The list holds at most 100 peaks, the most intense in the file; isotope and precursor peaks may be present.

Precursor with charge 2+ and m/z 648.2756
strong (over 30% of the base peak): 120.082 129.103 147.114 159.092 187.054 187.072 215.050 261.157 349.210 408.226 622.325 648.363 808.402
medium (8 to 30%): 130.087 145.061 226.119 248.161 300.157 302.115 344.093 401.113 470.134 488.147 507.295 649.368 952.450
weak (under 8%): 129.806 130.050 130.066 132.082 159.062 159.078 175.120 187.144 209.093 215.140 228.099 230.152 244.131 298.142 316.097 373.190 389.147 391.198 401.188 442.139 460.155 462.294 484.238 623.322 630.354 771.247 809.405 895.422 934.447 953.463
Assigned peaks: {"120.082": "imm(F)", "129.103": "y1-H2O", "130.087": "y1-NH3", "145.061": "internal-GS", "147.114": "y1", "159.078": "internal-EG-CO", "159.092": "imm(W)", "187.054": "a2", "187.072": "internal-EG", "215.050": "b2", "244.131": "y2-NH3", "261.157": "y2", "302.115": "internal-WD", "316.097": "a3", "344.093": "b3", "389.147": "internal-SWD", "391.198": "y3-NH3", "401.113": "b4", "408.226": "y3", "460.155": "a5", "470.134": "b5-H2O", "488.147": "b5", "507.295": "y4", "622.325": "y5", "771.247": "b7-H2O", "808.402": "y6", "809.405": "y6 isotope", "934.447": "y8-H2O", "952.450": "y8"}
Assignment: C[Pyro-carbamidomethyl]AEGSWDVFNK
Probability: 0.75
Lower-ranked matches: n/a
Observed mass: 1294.537 Da

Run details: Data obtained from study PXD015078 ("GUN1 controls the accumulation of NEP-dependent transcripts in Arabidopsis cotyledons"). The material is from Arabidopsis thaliana. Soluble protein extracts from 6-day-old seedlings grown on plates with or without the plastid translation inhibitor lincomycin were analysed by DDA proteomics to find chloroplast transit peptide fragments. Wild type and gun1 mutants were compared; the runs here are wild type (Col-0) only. The sample: strain: Col-0; genotype: wild type; material: seedlings (cotyledons); treatment: lincomycin; time: 6 days after sowing; extract: soluble protein fraction. Peptides were generated by digestion with trypsin. Acquired on Q Exactive.